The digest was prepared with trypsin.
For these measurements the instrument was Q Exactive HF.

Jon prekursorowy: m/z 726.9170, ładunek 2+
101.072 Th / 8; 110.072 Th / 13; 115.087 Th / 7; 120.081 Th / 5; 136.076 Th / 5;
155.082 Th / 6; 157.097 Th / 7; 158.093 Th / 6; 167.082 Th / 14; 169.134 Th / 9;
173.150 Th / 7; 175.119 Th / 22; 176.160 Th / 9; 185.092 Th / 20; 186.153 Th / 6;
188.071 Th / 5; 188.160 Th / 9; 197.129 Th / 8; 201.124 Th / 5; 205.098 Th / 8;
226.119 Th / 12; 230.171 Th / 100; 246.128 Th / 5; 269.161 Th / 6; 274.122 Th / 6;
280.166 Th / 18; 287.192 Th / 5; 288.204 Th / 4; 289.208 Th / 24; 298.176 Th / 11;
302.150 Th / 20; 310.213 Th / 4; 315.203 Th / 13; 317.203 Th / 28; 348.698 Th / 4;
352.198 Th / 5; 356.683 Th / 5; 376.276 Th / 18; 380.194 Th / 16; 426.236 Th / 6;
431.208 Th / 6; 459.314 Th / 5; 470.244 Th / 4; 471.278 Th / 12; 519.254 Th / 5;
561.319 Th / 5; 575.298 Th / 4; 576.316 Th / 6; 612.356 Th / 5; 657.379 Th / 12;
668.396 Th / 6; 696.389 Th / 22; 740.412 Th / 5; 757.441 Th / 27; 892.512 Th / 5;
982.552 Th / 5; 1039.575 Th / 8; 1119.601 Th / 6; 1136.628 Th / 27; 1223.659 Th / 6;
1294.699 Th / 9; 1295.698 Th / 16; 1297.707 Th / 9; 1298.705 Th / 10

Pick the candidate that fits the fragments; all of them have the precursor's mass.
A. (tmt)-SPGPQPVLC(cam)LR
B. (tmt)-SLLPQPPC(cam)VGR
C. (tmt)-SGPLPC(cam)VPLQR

It is A, (tmt)-SPGPQPVLC(cam)LR.

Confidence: 0.99
Annotated peaks: 175.12 y1 +R, 288.20 y2 +L, 561.32 y4 +LC(cam), 757.44 y6 +PV, 982.55 y8 +PQ, 1039.58 y9 +G, 1136.63 y10 +P, 317.20 b1 +(tmt)-S, 471.28 b3 +PG, 696.39 b5 +PQ, 892.51 b7 +PV, 158.09 y1-NH3, 431.21 y3-NH3, 740.41 y6-NH3, 1119.60 y10-NH3, 289.21 a1, 668.40 a5, 310.21 int(PVL), 380.19 int(PGPQ), 470.24 int(PVLC(cam)), 576.32 int(PGPQPV), 101.07 Imm-Q, 230.17 whole tag